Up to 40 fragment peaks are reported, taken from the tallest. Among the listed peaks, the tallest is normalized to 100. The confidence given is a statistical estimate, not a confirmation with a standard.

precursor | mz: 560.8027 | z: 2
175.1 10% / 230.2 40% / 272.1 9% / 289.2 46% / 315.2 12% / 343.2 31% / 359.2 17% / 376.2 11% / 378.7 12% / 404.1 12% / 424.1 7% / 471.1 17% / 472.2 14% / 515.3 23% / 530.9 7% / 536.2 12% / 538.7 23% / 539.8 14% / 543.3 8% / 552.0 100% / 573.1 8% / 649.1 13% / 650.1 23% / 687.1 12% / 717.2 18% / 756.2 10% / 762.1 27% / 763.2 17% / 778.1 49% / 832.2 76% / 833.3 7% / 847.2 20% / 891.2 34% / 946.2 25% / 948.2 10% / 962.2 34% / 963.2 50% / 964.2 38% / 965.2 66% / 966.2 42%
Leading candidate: [TMT6plex]-EITNC[Carbamidomethyl]VR (almost certain, 98%)
Modifications: a TMT 6/10/11-plex tag on the N-terminus and carbamidomethylation on C5
Molecular formula: C43[13C]4H82N13[15N]O15S
Precursor mass error: -0.1 ppm
Explained intensity: 25%
Backbone bonds with an ion: 6 of 6
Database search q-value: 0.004
Protein match: Microtubule cross-linking factor 2 (Mtcl2, E1U8D0)
Position in protein: 1342-1348
Species: Mus musculus
Precursor neutral mass: 1119.591 Da
Stretches of unproven order: none
Fragment matches:
* 175.1 = y1
* 649.1 = y5
* 762.1 = y6
* 359.2 = b1
* 573.1 = b3
* 687.1 = b4
* 847.2 = b5
* 946.2 = b6
* 530.9 = y4-NH3
* 552.0 = p-H2O²⁺
* 763.2 = y6 M+1

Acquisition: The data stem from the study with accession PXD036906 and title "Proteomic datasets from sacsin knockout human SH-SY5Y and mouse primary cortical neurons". The analysed material came from Mus musculus. The protein sample was treated with trypsin for digestion. Note that fragmentation was by CID. Fragment masses are of low resolution, good to about 0.5 m/z.